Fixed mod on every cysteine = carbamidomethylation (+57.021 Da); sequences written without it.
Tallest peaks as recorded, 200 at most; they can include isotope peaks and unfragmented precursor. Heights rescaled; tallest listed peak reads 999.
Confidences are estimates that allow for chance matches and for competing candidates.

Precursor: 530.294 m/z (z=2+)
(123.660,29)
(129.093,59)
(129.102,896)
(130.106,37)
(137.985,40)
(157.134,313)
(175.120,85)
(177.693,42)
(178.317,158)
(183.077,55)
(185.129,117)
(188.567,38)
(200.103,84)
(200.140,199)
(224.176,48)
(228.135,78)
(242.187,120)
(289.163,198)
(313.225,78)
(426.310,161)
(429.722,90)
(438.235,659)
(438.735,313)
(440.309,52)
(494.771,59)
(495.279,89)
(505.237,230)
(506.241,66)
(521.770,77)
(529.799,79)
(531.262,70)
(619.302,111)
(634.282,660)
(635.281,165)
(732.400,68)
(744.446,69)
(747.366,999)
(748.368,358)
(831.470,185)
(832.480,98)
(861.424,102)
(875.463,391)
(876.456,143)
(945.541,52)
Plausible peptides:
#1 ALKLESENR [0.99]
PTMs: none; Molecular formula: C44H78N14O16; Share of listed intensity explained: 62%; Bond coverage: 6 of 8; Source protein: DNA-directed RNA polymerase I subunit RPA1 (POLR1A, O95602); Residues whose order the peaks leave open: A1-L2, S6-E7
Peak annotations:
* 157.134 = a(2)
* 175.120 = y(1)
* 185.129 = b(2)
* 242.187 = int. LK
* 289.163 = y(2)
* 313.225 = b(3)
* 426.310 = b(4)
* 429.722 = y(7)-NH3 2+
* 438.235 = y(7) 2+
* 438.735 = y(7) 2+ isotope
* 505.237 = y(4)
* 506.241 = y(4) isotope
* 634.282 = y(5)
* 635.281 = y(5) isotope
* 747.366 = y(6)
* 748.368 = y(6) isotope
* 875.463 = y(7)

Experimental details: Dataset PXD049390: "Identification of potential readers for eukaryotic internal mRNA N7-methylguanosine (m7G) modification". The sample comes from Homo sapiens. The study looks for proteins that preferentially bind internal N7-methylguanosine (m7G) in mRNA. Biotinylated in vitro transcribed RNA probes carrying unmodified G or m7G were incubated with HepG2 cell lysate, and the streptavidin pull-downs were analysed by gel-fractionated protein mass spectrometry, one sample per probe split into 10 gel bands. The sample: strain: HepG2; material: cell lysate; extract: biotinylated RNA probe streptavidin pull-down; fraction: gel band 02. Enzyme: trypsin. Run on Orbitrap Fusion Lumos.